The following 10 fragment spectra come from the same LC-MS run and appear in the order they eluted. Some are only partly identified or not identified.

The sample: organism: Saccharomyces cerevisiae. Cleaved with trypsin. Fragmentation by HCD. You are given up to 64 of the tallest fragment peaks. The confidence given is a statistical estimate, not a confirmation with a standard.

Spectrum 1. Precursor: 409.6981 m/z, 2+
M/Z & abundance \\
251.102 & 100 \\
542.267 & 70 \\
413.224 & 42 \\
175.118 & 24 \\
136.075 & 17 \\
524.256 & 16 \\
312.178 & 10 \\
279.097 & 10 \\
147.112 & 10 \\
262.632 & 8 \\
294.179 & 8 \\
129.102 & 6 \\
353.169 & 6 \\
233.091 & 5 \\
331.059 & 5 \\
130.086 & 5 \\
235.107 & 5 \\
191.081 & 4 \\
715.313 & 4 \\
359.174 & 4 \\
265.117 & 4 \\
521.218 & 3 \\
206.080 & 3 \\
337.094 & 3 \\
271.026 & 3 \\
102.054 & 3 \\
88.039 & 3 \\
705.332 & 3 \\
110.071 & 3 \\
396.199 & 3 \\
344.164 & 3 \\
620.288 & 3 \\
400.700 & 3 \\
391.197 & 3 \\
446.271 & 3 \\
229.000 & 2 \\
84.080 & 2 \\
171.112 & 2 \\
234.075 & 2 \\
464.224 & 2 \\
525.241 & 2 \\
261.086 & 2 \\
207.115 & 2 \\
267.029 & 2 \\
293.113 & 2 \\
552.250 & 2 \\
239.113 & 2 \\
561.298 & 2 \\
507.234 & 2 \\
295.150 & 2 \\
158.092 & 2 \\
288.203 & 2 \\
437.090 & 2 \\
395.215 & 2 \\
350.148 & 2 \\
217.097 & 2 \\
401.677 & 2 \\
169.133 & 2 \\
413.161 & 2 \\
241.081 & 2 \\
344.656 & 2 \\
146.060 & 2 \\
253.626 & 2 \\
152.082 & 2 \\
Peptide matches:
* TPVDDSGK | good, 90%
Identified fragments: 147.11 [y1] | 521.22 [y5] | 620.29 [y6] | 359.17 [y7++] | 129.10 [y1-H2O] | 130.09 [y1-NH3] | 171.11 [a2] | 400.70 [prec-H2O++] | 84.08 [imm K-NH3] | 88.04 [imm D]

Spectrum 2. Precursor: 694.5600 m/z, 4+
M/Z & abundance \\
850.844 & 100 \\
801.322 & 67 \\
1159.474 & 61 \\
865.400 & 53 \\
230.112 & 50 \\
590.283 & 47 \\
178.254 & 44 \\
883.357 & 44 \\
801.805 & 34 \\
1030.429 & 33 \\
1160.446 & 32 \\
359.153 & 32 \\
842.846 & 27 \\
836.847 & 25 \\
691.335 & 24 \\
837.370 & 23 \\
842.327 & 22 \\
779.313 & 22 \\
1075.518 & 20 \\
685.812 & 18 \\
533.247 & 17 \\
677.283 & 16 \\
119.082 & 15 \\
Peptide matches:
* HSDSYSNNETNHTNVPISSTGGTNNK | tentative, 60%
Identified fragments: 590.28 [y6] | 691.34 [y7] | 865.40 [y9] | 1075.52 [y11] | 801.32 [b14++] | 850.84 [b15++] | 230.11 [y4-NH3++] | 842.33 [b15-NH3++]

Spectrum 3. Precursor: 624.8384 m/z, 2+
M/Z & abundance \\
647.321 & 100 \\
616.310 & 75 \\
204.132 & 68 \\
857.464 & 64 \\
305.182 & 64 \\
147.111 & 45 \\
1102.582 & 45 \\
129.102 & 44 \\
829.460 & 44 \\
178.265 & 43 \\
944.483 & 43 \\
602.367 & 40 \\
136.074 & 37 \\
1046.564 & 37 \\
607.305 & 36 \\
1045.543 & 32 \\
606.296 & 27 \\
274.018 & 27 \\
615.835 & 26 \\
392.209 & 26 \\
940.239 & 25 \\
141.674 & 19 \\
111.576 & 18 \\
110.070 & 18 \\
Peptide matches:
* RFTGNAPLSTGK | good, 90%
Identified fragments: 147.11 [y1] | 204.13 [y2] | 305.18 [y3] | 392.21 [y4] | 647.32 [b6] | 857.46 [b8] | 944.48 [b9] | 1045.54 [b10] | 1102.58 [b11] | 129.10 [y1-H2O] | 829.46 [a8] | 615.84 [prec-H2O++] | 616.31 [prec-NH3++]

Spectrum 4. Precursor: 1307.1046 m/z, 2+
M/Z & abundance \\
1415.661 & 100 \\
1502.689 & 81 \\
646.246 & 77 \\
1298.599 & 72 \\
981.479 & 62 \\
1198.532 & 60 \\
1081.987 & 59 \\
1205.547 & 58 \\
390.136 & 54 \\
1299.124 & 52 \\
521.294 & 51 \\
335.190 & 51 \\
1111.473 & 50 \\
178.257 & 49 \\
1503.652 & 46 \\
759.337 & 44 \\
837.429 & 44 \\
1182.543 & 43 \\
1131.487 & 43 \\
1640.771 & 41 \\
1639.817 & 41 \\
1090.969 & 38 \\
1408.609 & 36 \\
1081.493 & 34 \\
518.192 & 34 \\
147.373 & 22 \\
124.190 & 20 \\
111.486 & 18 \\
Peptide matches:
* [+42.0106]-MESQQLSQHSPISHGSAC[+71.0371]ASVTSK | good, 90%
Identified fragments: 335.19 [y3] | 521.29 [y5] | 837.43 [y8] | 981.48 [y10] | 1205.55 [y12] | 1639.82 [y16] | 390.14 [b3] | 518.19 [b4] | 646.25 [b5] | 759.34 [b6] | 1111.47 [b9] | 1198.53 [b10] | 1081.49 [b20-H2O++] | 1131.49 [b21-NH3++] | 1298.60 [prec-NH3++] | 1081.99 [b20-H2O++ iso1]

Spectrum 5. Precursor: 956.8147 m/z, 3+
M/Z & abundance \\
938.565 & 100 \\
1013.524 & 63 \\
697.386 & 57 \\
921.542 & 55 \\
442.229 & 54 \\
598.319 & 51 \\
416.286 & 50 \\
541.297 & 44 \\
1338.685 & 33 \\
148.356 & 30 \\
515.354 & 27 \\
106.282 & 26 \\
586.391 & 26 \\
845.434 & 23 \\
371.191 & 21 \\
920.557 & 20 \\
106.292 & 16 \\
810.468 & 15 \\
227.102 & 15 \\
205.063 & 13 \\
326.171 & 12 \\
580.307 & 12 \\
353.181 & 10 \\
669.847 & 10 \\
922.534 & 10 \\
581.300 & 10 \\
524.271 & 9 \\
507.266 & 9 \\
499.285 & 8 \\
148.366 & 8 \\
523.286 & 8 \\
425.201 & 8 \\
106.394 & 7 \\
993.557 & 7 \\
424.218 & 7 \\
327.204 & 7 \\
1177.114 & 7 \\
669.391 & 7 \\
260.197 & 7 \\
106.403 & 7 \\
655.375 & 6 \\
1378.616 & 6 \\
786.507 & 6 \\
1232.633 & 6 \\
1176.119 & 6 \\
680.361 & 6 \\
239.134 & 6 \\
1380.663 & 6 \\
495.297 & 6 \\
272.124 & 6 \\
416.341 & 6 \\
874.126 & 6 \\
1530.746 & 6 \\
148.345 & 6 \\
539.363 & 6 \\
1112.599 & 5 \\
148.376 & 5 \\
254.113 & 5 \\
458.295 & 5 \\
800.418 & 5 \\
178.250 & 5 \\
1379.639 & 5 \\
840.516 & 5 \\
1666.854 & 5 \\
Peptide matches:
* GM(ox)AELNVQESKVEVPEVPAPTKNEEK | good, 90%
Identified fragments: 845.43 [y7] | 1013.52 [y9] | 507.27 [y9++] | 1112.60 [y10] | 1338.69 [y12] | 669.85 [y12++] | 205.06 [b2] | 1530.75 [b14] | 1232.63 [b23++]

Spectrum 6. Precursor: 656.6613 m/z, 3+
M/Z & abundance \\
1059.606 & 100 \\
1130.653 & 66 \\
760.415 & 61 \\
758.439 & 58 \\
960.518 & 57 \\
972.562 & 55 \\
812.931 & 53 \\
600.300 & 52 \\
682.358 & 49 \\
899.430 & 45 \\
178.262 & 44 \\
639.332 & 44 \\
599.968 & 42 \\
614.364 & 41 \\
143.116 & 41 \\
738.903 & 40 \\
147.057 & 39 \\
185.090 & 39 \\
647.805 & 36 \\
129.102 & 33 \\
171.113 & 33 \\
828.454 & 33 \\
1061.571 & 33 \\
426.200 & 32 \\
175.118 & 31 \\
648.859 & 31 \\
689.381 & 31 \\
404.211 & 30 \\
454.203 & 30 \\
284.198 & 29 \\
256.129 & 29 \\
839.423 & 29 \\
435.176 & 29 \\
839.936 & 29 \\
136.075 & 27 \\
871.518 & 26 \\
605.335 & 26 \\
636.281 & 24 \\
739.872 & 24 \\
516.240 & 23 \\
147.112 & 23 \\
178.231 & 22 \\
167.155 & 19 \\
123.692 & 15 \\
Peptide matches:
* AVC[+71.0371]M[+15.9949]LSNTTSIAEAWKR | good, 90%
Identified fragments: 175.12 [y1] | 689.38 [y5] | 760.42 [y6] | 960.52 [y8] | 1061.57 [y9] | 682.36 [y12++] | 738.90 [y13++] | 899.43 [y15++] | 171.11 [b2] | 143.12 [a2] | 435.18 [int. C[+71.0371]M[+15.9949]L]

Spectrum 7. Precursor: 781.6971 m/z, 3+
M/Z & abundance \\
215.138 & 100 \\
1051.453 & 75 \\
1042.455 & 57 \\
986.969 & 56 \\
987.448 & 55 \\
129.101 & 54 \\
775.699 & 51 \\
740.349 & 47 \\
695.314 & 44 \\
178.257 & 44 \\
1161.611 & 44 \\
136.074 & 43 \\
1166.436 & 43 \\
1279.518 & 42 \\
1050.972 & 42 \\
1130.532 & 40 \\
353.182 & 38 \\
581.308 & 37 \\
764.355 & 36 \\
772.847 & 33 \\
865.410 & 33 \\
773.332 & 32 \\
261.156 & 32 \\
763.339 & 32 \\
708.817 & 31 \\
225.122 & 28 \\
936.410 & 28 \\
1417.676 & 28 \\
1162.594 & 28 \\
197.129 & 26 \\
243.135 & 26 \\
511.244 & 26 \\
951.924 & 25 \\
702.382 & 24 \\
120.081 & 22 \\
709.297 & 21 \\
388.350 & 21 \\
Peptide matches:
* ELQDEAIKHIDDFYDSYNK | good, 90%
Identified fragments: 261.16 [y2] | 511.24 [y4] | 936.41 [y7] | 1051.45 [y8] | 708.82 [y11++] | 772.85 [y12++] | 986.97 [y16++] | 1050.97 [y17++] | 243.14 [b2] | 129.10 [y1-H2O] | 764.36 [y12-NH3++] | 1042.46 [y17-NH3++] | 225.12 [b2-H2O] | 353.18 [b3-H2O] | 951.92 [b16-NH3++] | 215.14 [a2] | 775.70 [prec-H2O+++] | 120.08 [imm F] | 136.07 [imm Y]

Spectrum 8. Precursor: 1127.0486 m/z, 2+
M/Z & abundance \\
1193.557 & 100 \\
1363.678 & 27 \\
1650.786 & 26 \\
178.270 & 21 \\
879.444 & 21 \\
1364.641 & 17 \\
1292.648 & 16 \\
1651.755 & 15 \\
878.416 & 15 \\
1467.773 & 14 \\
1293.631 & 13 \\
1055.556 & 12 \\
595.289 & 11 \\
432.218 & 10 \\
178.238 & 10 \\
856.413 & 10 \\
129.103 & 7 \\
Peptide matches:
* SSITDVC[+71.0371]LAVPVWYSEEQR | good, 90%
Identified fragments: 432.22 [y3] | 1193.56 [y9] | 1292.65 [y10] | 1363.68 [y11] | 1650.79 [y13]

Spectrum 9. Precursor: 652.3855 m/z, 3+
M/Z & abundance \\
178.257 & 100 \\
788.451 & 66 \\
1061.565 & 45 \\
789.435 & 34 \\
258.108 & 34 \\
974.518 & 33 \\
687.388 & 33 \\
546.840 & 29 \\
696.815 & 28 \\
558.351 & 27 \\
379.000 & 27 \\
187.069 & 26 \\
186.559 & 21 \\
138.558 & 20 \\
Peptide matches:
* GEALLVVLVSSVTEANIIK | good, 90%
Identified fragments: 558.35 [y5] | 687.39 [y6] | 788.45 [y7] | 1061.57 [y10] | 187.07 [b2] | 258.11 [b3]

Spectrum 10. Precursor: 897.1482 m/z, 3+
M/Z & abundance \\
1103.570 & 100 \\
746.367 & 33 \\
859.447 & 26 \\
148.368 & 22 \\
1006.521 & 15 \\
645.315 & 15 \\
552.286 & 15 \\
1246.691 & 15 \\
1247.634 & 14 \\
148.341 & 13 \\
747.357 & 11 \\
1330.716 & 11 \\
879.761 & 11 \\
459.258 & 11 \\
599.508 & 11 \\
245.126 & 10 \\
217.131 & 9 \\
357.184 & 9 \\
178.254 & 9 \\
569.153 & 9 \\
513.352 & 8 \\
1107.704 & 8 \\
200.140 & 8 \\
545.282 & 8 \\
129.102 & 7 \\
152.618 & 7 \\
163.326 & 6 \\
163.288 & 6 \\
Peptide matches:
* AKIELSSTVSTEINLPFITADASGPK | good, 90%
Identified fragments: 459.26 [y5] | 645.32 [y7] | 746.37 [y8] | 859.45 [y9] | 1006.52 [y10] | 1103.57 [y11] | 552.29 [y11++] | 1330.72 [y13] | 200.14 [b2] | 129.10 [y1-H2O] | 245.13 [int. PF]